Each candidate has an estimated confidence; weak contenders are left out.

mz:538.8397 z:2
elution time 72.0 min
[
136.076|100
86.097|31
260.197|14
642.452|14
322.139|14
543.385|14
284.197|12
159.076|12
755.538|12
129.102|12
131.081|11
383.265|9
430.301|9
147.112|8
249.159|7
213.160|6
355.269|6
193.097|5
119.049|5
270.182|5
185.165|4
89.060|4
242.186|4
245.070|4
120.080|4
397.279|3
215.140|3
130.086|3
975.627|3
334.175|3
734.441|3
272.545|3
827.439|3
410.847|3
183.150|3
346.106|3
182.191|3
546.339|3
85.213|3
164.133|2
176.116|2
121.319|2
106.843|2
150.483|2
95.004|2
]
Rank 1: TGYLVLGILK
Estimated confidence: low, 50%
Could also be: TGYLVIGILK, low, 50%
Leucine and isoleucine cannot be told apart here.
Assignments (first sequence): 136.08 Imm-Y, 86.10 Imm-L/I, 260.20 y2, 642.45 y6, 322.14 b3, 543.39 y5, 284.20 int(LGI), 159.08 b2, 755.54 y7, 129.10 y1-H2O, 131.08 a2, 383.27 int(LVLG), 430.30 y4, 147.11 y1, 213.16 int(LV), 355.27 y3-H2O, 270.18 int(VLG), 185.17 int(LV-CO), 242.19 y2-H2O, 397.28 int(LGIL), 130.09 y1-NH3, 975.63 y9, 334.18 int(GYL)

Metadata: The proteins underwent trypsin digestion. The measurements used Q Exactive as the mass spectrometer and HCD for fragmentation.